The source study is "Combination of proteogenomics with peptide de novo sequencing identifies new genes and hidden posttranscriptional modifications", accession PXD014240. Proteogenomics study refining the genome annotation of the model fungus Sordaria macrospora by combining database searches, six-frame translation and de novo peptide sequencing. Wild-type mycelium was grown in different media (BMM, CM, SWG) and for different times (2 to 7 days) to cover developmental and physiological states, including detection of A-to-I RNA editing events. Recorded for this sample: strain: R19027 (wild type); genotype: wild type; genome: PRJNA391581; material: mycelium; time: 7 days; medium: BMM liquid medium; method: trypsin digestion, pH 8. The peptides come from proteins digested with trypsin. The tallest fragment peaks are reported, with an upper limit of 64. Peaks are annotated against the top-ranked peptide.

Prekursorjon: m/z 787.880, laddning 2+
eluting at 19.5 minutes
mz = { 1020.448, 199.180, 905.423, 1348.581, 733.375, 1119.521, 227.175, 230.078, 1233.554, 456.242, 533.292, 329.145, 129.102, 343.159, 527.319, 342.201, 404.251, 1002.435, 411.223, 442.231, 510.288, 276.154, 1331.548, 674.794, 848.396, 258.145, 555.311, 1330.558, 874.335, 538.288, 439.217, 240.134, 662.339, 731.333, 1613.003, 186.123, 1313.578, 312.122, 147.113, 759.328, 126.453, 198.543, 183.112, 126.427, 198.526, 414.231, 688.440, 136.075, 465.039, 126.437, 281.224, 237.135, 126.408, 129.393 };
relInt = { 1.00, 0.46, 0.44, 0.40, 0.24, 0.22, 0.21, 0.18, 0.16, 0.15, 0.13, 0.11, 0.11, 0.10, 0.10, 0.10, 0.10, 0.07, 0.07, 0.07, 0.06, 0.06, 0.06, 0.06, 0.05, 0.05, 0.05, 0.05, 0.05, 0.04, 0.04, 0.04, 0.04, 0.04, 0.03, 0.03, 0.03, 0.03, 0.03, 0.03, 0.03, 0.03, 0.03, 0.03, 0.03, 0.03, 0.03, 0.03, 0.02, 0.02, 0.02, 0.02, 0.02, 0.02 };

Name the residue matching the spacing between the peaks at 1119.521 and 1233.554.
Measured gap 114.033 versus residue mass 114.043: a match to asparagine (N).

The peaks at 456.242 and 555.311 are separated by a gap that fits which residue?
Peak-to-peak difference 99.069; matches valine (V), residue mass 99.068.

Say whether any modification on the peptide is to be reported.
Modifications to report: none.

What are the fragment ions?
147.11 -> y1 +K | 276.15 -> y2 +E | 404.25 -> y3 +K | 533.29 -> y4 +E | 662.34 -> y5 +E | 733.38 -> y6 +A | 848.40 -> y7 +D | 905.42 -> y8 +G | 1020.45 -> y9 +D | 1119.52 -> y10 +V | 1233.55 -> y11 +N | 1348.58 -> y12 +D | 674.79 -> y12 2+ | 731.33 -> y13 2+ +L | 227.18 -> b2 +LL | 342.20 -> b3 +D | 456.24 -> b4 +N | 555.31 -> b5 +V | 129.10 -> y1-H2O | 258.15 -> y2-H2O | 1002.44 -> y9-H2O | 1330.56 -> y12-H2O | 1331.55 -> y12-NH3 | 439.22 -> b4-NH3 | 538.29 -> b5-NH3 | 199.18 -> a2 | 527.32 -> a5 | 230.08 -> int. DN | 329.15 -> int. DNV | 343.16 -> int. LDN | 442.23 -> int. LDNV

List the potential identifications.
LLDNVDGDAEEKEK (prob. 99%)

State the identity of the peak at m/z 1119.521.
The peak at m/z 1119.521 is the ion y10, which here means the last 10 residues (VDGDAEEKEK), charge 1+.

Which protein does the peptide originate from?
Coatomer subunit beta (SMACR_07343, A0A8S8ZH61), residues 491 to 504.